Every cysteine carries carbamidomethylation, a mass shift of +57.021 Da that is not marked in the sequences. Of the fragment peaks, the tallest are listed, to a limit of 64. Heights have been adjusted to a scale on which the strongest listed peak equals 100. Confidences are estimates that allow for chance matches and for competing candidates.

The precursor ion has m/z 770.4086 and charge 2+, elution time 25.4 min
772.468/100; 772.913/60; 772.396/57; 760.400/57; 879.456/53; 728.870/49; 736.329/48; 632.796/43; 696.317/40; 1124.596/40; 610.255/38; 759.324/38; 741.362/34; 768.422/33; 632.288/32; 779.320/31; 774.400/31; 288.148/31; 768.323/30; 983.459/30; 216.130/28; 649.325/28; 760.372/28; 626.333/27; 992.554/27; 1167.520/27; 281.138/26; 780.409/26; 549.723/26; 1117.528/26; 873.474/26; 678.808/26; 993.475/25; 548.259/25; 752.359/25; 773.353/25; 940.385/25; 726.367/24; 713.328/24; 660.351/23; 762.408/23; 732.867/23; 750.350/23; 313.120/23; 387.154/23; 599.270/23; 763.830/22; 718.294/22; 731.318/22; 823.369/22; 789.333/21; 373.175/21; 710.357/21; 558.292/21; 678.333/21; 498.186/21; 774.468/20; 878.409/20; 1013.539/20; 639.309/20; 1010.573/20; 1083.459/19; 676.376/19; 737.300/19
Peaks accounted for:
548.259,y5
1010.573,y9
1124.596,y10
780.409,b7
879.456,b8
992.554,b9
373.175,y3-NH3
660.351,y12-H2O²⁺
Peptide: TTNVNHLVISAQDK
Reliability: 90%
Mods: none | Monoisotopic mass: 1538.8053 Da | Mass error: -1.7 ppm | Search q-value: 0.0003 | Residues the ladder does not order: T1-V4, H6-L7, S10-K14

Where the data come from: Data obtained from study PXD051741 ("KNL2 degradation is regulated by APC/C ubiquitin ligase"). Organism: Arabidopsis thaliana. Experimental condition: extract: IgG bead affinity purification, in-gel tryptic digest. Proteins were cut into peptides with trypsin. Note that the instrument was maXis.